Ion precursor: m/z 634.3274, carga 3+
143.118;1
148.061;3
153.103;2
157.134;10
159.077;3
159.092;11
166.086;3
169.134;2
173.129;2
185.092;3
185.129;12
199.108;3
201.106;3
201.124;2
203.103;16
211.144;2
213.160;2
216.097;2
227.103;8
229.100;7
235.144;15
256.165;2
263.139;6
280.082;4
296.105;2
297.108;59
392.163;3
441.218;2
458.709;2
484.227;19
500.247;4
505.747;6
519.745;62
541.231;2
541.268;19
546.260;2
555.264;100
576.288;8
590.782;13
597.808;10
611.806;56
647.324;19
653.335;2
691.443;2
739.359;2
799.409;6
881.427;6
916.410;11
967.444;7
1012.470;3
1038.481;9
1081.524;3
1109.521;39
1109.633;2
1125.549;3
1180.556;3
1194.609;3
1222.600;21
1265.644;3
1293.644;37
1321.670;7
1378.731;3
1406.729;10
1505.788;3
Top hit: LAPMYYRGAQAAIVVYD, 0.99
Modifications: none | Share of listed intensity explained: 35% | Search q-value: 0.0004 | Stretches of unproven order: L1-A2, P3-Y5, Y6-A11, Y16-D17
Peak labels: y2 (297.11) | b2 (185.13) | b5 (576.29) | b11 (1222.60) | b11(2+) (611.81) | b12 (1293.64) | b12(2+) (647.32) | b13 (1406.73) | b14 (1505.79) | a2 (157.13) | a11 (1194.61) | a12 (1265.64) | a13 (1378.73) | int AAI (256.17) | int PMY (392.16)

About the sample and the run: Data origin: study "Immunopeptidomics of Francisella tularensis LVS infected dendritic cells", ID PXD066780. Keep in mind that nobody digested this sample with a protease before measuring it. Run on Q Exactive.